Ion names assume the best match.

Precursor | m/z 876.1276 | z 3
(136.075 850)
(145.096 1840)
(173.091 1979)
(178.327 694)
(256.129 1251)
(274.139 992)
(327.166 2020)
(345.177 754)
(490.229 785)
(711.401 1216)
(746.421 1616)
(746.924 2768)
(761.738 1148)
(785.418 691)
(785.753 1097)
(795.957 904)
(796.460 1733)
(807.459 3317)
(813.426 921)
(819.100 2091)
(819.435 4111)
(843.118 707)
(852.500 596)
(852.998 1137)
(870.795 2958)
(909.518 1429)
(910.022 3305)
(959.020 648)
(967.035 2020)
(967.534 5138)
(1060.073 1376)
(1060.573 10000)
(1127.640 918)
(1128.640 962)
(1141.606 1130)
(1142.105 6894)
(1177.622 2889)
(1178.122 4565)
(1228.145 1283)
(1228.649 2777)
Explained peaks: 1127.640 is y11, 746.421 is y14 2+, 795.957 is y15 2+, 852.500 is y16 2+, 909.518 is y17 2+, 967.035 is y18 2+, 1060.073 is y19 2+, 1141.606 is y20 2+, 173.091 is b2, 274.139 is b3, 345.177 is b4, 256.129 is b3-H2O, 327.166 is b4-H2O, 490.229 is b5-H2O, 145.096 is a2, 136.075 is imm Y, 746.924 is y14 2+ M+1, 796.460 is y15 2+ M+1, 852.998 is y16 2+ M+1, 1128.640 is y11 M+1
Candidate peptides:
1. TATAYWDNLVAHRPLATAPLSTTR 0.90
Modifications: none | Mass error: -2.0 ppm | Bonds covered: 10 of 23 | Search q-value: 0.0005 | Protein match: Uncharacterized protein (FGENESH: predicted gene_17.113, A0A0K3CP54) | Precursor neutral mass: 2625.361 Da

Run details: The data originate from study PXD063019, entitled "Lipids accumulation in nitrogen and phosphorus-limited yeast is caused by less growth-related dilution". Species listed for the study: Yarrowia lipolytica and Rhodotorula toruloides. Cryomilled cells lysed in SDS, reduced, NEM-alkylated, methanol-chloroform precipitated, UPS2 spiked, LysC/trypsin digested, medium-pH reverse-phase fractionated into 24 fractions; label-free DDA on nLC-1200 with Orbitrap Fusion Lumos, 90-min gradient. The sample: strain: IFO0880; material: cells; method: label-free data-dependent acquisition, Orbitrap Fusion Lumos. enzyme=trypsin. Precursor fragmentation: HCD.